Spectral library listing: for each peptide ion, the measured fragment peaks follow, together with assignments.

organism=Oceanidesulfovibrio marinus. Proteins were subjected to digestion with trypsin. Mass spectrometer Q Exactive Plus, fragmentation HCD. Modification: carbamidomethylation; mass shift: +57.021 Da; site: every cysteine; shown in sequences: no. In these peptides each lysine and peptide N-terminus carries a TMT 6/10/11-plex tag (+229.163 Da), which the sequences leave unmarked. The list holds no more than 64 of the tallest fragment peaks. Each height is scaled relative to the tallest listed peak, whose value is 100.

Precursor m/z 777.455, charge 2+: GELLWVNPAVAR
[101.071]=6
[110.072]=16
[120.081]=18
[136.076]=28
[159.091]=9 [imm. W]
[169.097]=10
[171.113]=6
[175.119]=56 [y1]
[183.149]=13
[194.357]=7
[211.144]=10
[212.103]=9
[226.118]=8
[230.170]=64 [whole tag]
[245.113]=12
[246.156]=7 [y2]
[248.181]=8
[268.165]=9 [internal PAV]
[287.191]=14 [b1]
[296.232]=6
[308.160]=28
[341.145]=14
[344.213]=8
[376.275]=47
[388.239]=11 [a2]
[393.249]=9
[410.166]=10
[414.744]=7
[416.233]=41 [b2]
[421.243]=9
[464.278]=8
[489.359]=9
[496.287]=10 [y5-NH3]
[501.323]=9 [a3]
[513.314]=14 [y5]
[529.318]=31 [b3]
[536.306]=9
[546.381]=17
[569.825]=7
[577.317]=8
[607.343]=9
[610.329]=7 [y6-NH3]
[627.358]=16 [y6]
[642.402]=43 [b4]
[648.355]=17
[726.426]=17 [y7]
[730.466]=9
[744.946]=100
[749.401]=10
[764.353]=8
[768.448]=8 [p-H2O^2]
[768.948]=9 [p-H2O^2 M+1]
[794.466]=7
[828.481]=28 [b5]
[848.435]=29
[912.504]=30 [y8]
[927.549]=24 [b6]
[1025.590]=19 [y9]
[1041.592]=30 [b7]
[1138.672]=17 [y10]
[1324.736]=9
[1395.775]=32
[1396.773]=45
[1399.782]=14
Estimated confidence: very strong

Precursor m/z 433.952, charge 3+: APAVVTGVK
[108.321]=5
[108.326]=4
[110.071]=20
[120.081]=5
[159.076]=8 [internal TG]
[173.128]=4 [internal VT-CO]
[175.119]=12
[183.113]=6 [internal VT-H2O]
[201.123]=7 [internal VT]
[209.103]=3
[221.405]=5
[230.170]=36 [whole tag]
[235.107]=4
[246.620]=4
[248.180]=4
[257.170]=4
[262.668]=12
[272.192]=3
[273.211]=4 [a1]
[274.187]=5
[298.187]=4
[301.207]=19 [b1]
[334.185]=4
[345.197]=5
[347.167]=3
[347.201]=8
[348.205]=12
[351.730]=19
[357.739]=3 [y5-H2O^2]
[364.022]=3
[375.272]=3
[375.738]=6
[376.275]=75 [y1]
[384.743]=4
[387.270]=13
[404.251]=4
[412.253]=13
[416.037]=7
[428.233]=4
[441.302]=5 [a3]
[469.297]=51 [b3]
[475.343]=25 [y2]
[481.254]=4
[489.359]=3
[492.232]=13
[524.329]=12
[532.365]=55 [y3]
[540.370]=16 [a4]
[541.317]=9
[567.360]=4
[568.365]=100 [b4]
[576.328]=5
[577.323]=4
[588.357]=3
[595.367]=17
[601.387]=4
[605.315]=9
[609.313]=4
[633.413]=37 [y4]
[640.387]=4
[643.398]=3
[667.434]=18 [b5]
[694.435]=3
[711.422]=3
Estimated confidence: very strong

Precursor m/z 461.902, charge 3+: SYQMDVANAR
[101.071]=7 [imm. Q]
[104.053]=21 [imm. M]
[112.087]=6 [imm. R-NH3]
[115.087]=4
[120.081]=32
[133.061]=42
[136.076]=64 [imm. Y]
[149.045]=8
[158.092]=16 [y1-NH3]
[167.055]=7
[169.133]=8
[171.076]=4
[175.119]=48 [y1]
[186.087]=5
[187.071]=7
[187.108]=6
[197.128]=5
[204.098]=11
[220.252]=15
[226.638]=5
[229.129]=4 [y2-NH3]
[230.170]=19 [whole tag]
[232.140]=10
[246.156]=6 [y2]
[247.074]=9
[248.180]=8
[317.187]=26
[341.017]=19
[343.172]=4 [y3-NH3]
[345.197]=22
[359.028]=100
[360.198]=11 [y3]
[375.203]=4
[376.275]=6
[388.239]=4
[429.088]=41
[431.235]=39 [y4]
[437.250]=10
[445.120]=5
[452.270]=4 [a2]
[480.265]=23 [b2]
[497.292]=23
[530.303]=25 [y5]
[536.318]=10
[554.313]=12
[572.323]=17
[577.312]=15
[579.325]=8
[608.323]=37 [b3]
[633.372]=39
[634.306]=5
[645.331]=21 [y6]
[650.333]=9
[690.366]=5
[691.398]=14
[719.392]=23
[749.402]=4
[764.377]=7
[765.389]=10
[767.464]=6
[776.371]=9 [y7]
[790.429]=7
[837.363]=5 [b5-NH3]
[854.391]=13 [b5]
Estimated confidence: very strong

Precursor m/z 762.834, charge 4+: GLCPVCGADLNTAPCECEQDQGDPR
[115.087]=2
[116.017]=4
[133.043]=11 [imm. C(cam)]
[136.076]=2
[169.133]=19
[175.119]=12 [y1]
[198.087]=4 [internal NT-H2O]
[216.098]=7 [internal NT]
[220.642]=3
[228.134]=2 [internal LN]
[230.095]=3 [internal CP-CO]
[230.170]=4 [whole tag]
[244.092]=4 [internal QD]
[255.145]=2 [y2-NH3]
[258.091]=5 [internal CP]
[272.171]=100 [y2]
[280.656]=7
[283.678]=2
[289.096]=4 [internal CGA]
[290.080]=2 [internal CE]
[311.171]=2 [internal LNT-H2O]
[329.182]=8 [internal LNT]
[364.719]=14
[376.275]=3
[378.717]=7
[387.132]=6 [internal PCE]
[400.275]=6 [b2]
[404.123]=10 [internal CGAD]
[417.302]=3
[426.197]=2
[441.738]=2
[444.220]=3 [y4]
[458.732]=2
[469.297]=5
[487.242]=2
[502.774]=3
[503.274]=4
[532.310]=3 [a3]
[547.163]=2 [internal PCEC]
[560.306]=46 [b3]
[572.278]=5 [y5]
[600.243]=3 [internal PVCGAD]
[616.349]=6
[660.392]=4
[687.304]=3 [y6]
[728.433]=4 [a5]
[729.914]=7
[730.915]=20
[731.343]=5
[735.357]=5
[735.424]=3
[741.394]=2
[744.359]=2
[745.786]=7 [y12^2]
[748.401]=6
[756.427]=20 [b5]
[815.361]=3 [y7]
[916.460]=3 [b6]
[944.406]=2 [y8]
[1044.515]=2 [b8]
[1159.543]=8 [b9]
[1219.399]=6
[1272.629]=2 [b10]
[1490.565]=7 [y12]
Estimated confidence: very strong

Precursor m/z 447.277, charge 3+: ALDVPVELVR
[149.023]=2
[149.045]=9
[150.043]=1
[151.042]=3
[167.055]=16
[168.054]=2
[169.052]=5
[169.133]=5
[175.119]=3 [y1]
[197.128]=2
[223.063]=7
[225.043]=5
[225.060]=1
[226.042]=1
[227.039]=2
[230.170]=2 [whole tag]
[301.207]=1 [b1]
[326.982]=2
[341.017]=4
[343.014]=10
[344.994]=3
[356.721]=4 [y6^2]
[359.028]=30
[361.026]=100
[376.276]=1
[387.271]=2 [y3]
[414.291]=1 [b2]
[429.089]=3
[431.086]=7
[516.313]=7 [y4]
[529.318]=19 [b3]
[615.382]=5 [y5]
[628.386]=6 [b4]
[712.435]=5 [y6]
Estimated confidence: very strong